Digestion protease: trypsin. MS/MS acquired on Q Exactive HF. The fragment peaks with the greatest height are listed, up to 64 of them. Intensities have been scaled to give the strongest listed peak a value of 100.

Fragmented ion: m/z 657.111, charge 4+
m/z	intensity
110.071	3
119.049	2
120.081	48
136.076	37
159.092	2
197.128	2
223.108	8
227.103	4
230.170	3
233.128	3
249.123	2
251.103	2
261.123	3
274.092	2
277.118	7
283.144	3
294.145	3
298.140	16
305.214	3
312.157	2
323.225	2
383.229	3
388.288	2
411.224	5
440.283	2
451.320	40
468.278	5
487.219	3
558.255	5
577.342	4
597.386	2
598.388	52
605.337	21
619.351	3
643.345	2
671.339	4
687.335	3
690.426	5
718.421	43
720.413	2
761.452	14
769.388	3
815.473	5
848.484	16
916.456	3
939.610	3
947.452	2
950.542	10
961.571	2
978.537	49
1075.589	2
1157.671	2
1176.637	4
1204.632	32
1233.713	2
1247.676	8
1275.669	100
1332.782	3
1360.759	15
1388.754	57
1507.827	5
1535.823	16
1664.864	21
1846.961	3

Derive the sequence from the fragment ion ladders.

At charge 4+, a precursor m/z of 657.111 gives a neutral mass of 2624.415 Da.

Reading from the C-terminal end, the y series starts at water plus a proton (19.018):
y1 451.320: +432.302 = K(+304.21)
y2 598.388: +147.068 = F
y3 761.452: +163.064 = Y
y4 848.484: +87.032 = S
y5 961.571: +113.087 = L/I
From the final y ion to the whole peptide (MH+): 1663.85 = an unassigned stretch

b ladder, read from the N-terminal end, beginning with a proton (1.007):
b1 468.278: +467.271 = Y with the terminal +304.21
b2 605.337: +137.059 = H
b3 718.421: +113.084 = L/I
b4 815.473: +97.052 = P
b5 978.537: +163.064 = Y
b6 1075.589: +97.052 = P
b7 1204.632: +129.043 = E
b8 1275.669: +71.037 = A
b9 1388.754: +113.085 = L/I
b10 1535.823: +147.069 = F
b11 1664.864: +129.041 = E

This spectrum was matched to (+304.21)-YHLPYPEAIFEISYFK(+304.21), which has a computed mass of 2624.418 Da. The ladders do not distinguish L from I.

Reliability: very high, 99%
Fragment ions: 110.071 Imm-H | 120.081 Imm-F | 136.076 Imm-Y | 223.108 internal SY-CO | 227.103 internal PE | 233.128 internal PY-CO | 249.123 internal FE-CO | 251.103 internal SY | 261.123 internal PY | 277.118 internal FE | 298.140 internal PEA | 305.214 cleaved tag | 411.224 internal PEAI | 440.283 a1 | 451.320 y1 | 468.278 b1 | 487.219 internal PYPE | 558.255 internal PYPEA | 577.342 a2 | 598.388 y2 | 605.337 b2 | 671.339 internal PYPEAI | 687.335 internal PEAIFE | 690.426 a3 | 718.421 b3 | 761.452 y3 | 815.473 b4 | 848.484 y4 | 950.542 a5 | 961.571 y5 | 978.537 b5 | 1075.589 b6 | 1176.637 a7 | 1204.632 b7 | 1247.676 a8 | 1275.669 b8 | 1360.759 a9 | 1388.754 b9 | 1507.827 a10 | 1535.823 b10 | 1664.864 b11 | 1846.961 b13-H2O